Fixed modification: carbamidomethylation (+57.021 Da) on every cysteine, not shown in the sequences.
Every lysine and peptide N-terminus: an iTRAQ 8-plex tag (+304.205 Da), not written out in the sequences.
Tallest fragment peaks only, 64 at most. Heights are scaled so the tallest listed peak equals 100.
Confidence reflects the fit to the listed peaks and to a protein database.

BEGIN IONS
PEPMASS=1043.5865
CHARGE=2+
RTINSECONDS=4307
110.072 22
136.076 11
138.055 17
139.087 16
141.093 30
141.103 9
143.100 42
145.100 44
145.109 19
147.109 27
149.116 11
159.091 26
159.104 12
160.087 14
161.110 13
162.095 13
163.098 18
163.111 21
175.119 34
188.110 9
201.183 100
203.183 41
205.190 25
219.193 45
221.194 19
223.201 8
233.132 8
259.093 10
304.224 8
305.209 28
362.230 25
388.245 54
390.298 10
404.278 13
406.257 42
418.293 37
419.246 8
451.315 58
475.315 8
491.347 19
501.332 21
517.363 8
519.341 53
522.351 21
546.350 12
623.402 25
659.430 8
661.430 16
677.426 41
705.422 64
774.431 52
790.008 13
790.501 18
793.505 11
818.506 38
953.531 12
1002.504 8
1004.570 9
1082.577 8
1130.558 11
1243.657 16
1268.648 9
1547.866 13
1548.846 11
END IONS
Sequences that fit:
* TLWIWECGITAK (0.99)
Chemical formula: C83[13C]14H152N22[15N]2O24S | Monoisotopic mass: 2085.1542 Da | Precursor mass error: +2.0 ppm | Explained intensity: 33% | Cleavages seen: 10 of 11 | Precursor neutral mass: 2085.158 Da | Stretches of unproven order: G8-I9
Peak labels:
159.091  immonium W
305.209  whole tag
406.257  b1
451.315  y1
491.347  a2
501.332  b2-H2O
519.341  b2
522.351  y2
623.402  y3
677.426  a3
705.422  b3
793.505  y5
818.506  b4
953.531  y6
1004.570  b5
1082.577  y7
1268.648  y8

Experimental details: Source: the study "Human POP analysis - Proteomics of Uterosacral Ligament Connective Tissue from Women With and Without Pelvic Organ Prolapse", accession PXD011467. The sample was sourced from Homo sapiens. Protein digestion was performed with trypsin. Mass spectrometer: Q Exactive.